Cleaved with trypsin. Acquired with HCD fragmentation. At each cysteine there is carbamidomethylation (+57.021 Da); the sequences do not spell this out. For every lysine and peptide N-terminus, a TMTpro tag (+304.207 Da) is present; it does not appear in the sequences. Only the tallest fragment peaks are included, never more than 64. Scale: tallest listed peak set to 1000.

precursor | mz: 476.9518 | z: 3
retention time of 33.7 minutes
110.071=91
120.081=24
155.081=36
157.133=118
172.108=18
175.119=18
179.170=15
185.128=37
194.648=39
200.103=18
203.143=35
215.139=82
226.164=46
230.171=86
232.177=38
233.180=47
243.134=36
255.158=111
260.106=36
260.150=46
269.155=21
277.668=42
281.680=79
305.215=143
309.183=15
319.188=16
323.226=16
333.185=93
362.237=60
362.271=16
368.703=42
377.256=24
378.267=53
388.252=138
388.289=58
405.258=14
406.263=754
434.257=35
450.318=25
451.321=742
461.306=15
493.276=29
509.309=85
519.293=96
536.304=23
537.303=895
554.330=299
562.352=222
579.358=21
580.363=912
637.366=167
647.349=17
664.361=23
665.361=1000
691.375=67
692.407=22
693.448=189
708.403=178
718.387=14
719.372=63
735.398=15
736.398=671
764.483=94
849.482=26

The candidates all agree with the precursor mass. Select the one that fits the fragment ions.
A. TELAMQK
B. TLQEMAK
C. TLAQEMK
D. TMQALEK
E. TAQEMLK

Choose D, TMQALEK. b and y ion matches: 3 for A, 3 for B, 3 for C, 10 for D and 3 for E.

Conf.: 99%
Peak annotations: 665.361 b(3) | 580.363 y(2) | 537.303 b(2) | 406.263 b(1) | 451.321 y(1) | 736.398 b(4) | 562.352 y(2)-H2O | 693.448 y(3) | 708.403 a(4) | 637.366 a(3) | 305.215 intact tag | 157.133 internal AL-CO | 519.293 b(2)-H2O | 764.483 y(4) | 509.309 a(2) | 215.139 internal LE-CO | 281.680 y(2)-H2O 2+ | 719.372 b(4)-NH3 | 378.267 a(1) | 226.164 y(1) 2+ | 185.128 internal AL | 260.106 internal MQ | 243.134 internal LE | 849.482 b(5) | 172.108 internal QA-CO | 200.103 internal QA | 647.349 b(3)-H2O | 718.387 b(4)-H2O